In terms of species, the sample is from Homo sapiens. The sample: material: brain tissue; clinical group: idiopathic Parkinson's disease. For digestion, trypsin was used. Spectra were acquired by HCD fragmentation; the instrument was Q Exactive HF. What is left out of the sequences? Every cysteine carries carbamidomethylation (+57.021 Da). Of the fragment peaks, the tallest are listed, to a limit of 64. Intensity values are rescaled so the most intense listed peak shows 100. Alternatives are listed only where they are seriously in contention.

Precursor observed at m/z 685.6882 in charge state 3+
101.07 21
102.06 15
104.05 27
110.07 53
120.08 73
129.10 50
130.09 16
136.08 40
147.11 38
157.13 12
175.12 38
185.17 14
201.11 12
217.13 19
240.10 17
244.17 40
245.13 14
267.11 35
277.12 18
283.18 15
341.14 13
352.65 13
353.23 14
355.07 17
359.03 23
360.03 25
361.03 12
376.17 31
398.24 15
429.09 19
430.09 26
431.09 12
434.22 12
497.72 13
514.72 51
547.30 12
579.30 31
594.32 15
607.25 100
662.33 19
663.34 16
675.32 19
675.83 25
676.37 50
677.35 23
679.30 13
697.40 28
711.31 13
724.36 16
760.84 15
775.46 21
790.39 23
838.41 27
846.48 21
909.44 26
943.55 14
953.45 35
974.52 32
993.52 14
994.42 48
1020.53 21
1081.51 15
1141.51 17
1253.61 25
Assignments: {"y1 +R": 175.12, "y3 +MQ": 434.22, "y4 +I": 547.30, "y5 +D": 662.33, "y6 +Q": 790.39, "y7 +Y": 953.45, "y8 +Q": 1081.51, "b3 +RPV": 353.23, "b8": 846.48, "b4-NH3^2+": 217.13, "imm Q": 101.07, "imm E": 102.06, "imm M": 104.05, "imm Y": 136.08}
Peptide: RPVPPEVAQQYQDIMQR (0.99)
Modified residues: none; Monoisotopic mass: 2054.0367 Da; Matched intensity: 19%; Bonds covered: 9 of 16; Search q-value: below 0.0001; Protein: Coiled-coil and C2 domain-containing protein 1A (CC2D1A, Q6P1N0); Residues: 870-886; Measured neutral mass: 2054.043 Da